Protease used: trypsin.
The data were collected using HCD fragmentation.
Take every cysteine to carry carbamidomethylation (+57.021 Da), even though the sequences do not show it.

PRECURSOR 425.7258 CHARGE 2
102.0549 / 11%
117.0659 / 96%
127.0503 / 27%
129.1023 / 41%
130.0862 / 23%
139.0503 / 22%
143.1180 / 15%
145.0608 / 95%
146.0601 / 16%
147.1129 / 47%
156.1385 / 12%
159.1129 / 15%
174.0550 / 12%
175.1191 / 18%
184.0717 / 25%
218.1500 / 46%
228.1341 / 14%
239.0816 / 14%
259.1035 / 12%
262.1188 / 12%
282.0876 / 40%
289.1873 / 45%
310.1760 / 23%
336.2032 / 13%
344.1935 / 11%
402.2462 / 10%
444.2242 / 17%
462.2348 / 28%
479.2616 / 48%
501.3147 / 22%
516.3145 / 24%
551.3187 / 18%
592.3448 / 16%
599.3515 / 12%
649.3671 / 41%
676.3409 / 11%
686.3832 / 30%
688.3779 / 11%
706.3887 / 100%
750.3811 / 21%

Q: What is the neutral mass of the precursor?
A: Taking the proton mass 1.00728 off the m/z and then multiplying by 2 gives 849.437 Da.

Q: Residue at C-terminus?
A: Lysine, written K.

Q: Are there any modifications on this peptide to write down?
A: Yes; oxidation to kynurenine on W6.

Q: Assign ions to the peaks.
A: 117.07 (a2), 127.05 (b2-H2O), 129.10 (y1-H2O), 130.09 (y1-NH3), 145.06 (b2), 147.11 (y1), 184.07 (b3-H2O), 218.15 (y2), 228.13 (int GGI), 259.10 (b4), 262.12 (int W[Trp->Kynurenin]A), 289.19 (y3), 462.23 (y4-NH3), 479.26 (y4), 592.34 (y5), 649.37 (y6), 706.39 (y7)

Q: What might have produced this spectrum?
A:
- GSGGIW[Trp->Kynurenin]AAK, probability 90%